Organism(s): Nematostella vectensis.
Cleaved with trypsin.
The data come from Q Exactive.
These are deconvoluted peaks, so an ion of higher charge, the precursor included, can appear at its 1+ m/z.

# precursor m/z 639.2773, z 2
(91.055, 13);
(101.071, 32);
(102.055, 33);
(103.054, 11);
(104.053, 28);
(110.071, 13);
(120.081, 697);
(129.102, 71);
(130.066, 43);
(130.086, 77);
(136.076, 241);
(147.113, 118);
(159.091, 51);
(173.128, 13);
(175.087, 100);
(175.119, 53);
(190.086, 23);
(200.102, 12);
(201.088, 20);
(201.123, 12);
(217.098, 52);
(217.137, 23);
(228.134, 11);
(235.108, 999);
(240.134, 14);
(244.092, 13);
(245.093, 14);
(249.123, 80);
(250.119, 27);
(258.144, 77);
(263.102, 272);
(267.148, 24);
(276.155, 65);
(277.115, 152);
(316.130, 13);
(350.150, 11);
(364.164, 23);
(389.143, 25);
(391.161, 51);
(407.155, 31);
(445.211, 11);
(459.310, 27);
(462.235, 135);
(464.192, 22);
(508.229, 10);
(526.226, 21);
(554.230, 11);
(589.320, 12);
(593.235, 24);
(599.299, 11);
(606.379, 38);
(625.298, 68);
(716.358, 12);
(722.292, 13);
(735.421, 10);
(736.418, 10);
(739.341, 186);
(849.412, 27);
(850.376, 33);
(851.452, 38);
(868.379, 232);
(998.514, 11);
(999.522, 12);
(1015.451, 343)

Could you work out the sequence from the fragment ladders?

For precursor m/z 639.2773 and charge 2+: neutral mass 1276.540 Da.

With water plus a proton (19.018) as the starting point, the y ladder from the C-terminus reads:
y1 147.113: +128.095 = K
y2 276.155: +129.042 = E
y3 462.235: +186.080 = W
y4 625.298: +163.063 = Y
y5 739.341: +114.043 = N
y6 868.379: +129.038 = E
y7 1015.451: +147.072 = F
Intact peptide (MH+) less the final y ion: 262.10 = a gap consistent with D + F, or M + M

Together the steps give [262.10]FENYWEK, with each open stretch written as its mass.

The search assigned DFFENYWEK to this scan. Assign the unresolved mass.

DF weighs 262.095, for the gap of 262.10.
Its calculated mass is 1276.540 Da, and the precursor gives 1276.540.

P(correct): 0.99
Interpreted peaks: imm(E) at 102.055; imm(F) at 120.081; y1-H2O at 129.102; y1-NH3 at 130.086; imm(Y) at 136.076; y1 at 147.113; imm(W) at 159.091; a2 at 235.108; internal EN at 244.092; b2-H2O at 245.093; y2-H2O at 258.144; b2 at 263.102; y2 at 276.155; internal WE at 316.130; internal YW at 350.150; internal ENY-H2O at 389.143; internal FEN at 391.161; internal ENY at 407.155; y3-NH3 at 445.211; y3 at 462.235; internal NYW at 464.192; y7^2 at 508.229; internal ENYW at 593.235; y4 at 625.298; y5 at 739.341; y6-H2O at 850.376; y6 at 868.379; y7 at 1015.451